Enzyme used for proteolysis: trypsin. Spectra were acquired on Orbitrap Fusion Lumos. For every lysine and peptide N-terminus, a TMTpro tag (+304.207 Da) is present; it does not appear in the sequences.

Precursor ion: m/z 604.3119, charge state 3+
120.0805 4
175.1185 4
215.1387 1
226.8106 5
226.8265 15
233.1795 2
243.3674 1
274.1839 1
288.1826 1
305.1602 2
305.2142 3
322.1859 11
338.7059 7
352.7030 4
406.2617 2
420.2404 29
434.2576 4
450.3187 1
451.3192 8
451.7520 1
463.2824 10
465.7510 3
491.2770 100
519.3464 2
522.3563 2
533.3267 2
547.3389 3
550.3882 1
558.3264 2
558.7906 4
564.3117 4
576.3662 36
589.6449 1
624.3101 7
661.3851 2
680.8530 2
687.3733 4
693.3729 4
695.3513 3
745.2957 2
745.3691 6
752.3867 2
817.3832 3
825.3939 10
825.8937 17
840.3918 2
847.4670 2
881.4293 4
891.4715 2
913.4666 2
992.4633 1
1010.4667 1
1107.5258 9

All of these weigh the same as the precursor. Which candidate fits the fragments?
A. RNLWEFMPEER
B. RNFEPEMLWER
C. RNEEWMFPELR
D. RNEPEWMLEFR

D (RNEPEWMLEFR). How many b and y ions does each candidate match? 2 for A, 2 for B, 4 for C and 14 for D.

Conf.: 99%
Peak identities: F immonium = 120.0805 | y1+ = 175.1185 | b2++ = 288.1826 | y2-NH3+ = 305.1602 | intact tag = 305.2142 | y2+ = 322.1859 | b3++ = 352.7030 | b5++ = 465.7510 | b2-NH3+ = 558.3264 | b6++ = 558.7906 | y4+ = 564.3117 | b7++ = 624.3101 | b8++ = 680.8530 | b3-NH3+ = 687.3733 | y5+ = 695.3513 | b9++ = 745.3691 | y6+ = 881.4293 | b5-NH3+ = 913.4666 | y7-H2O+ = 992.4633 | y7+ = 1010.4667 | y8+ = 1107.5258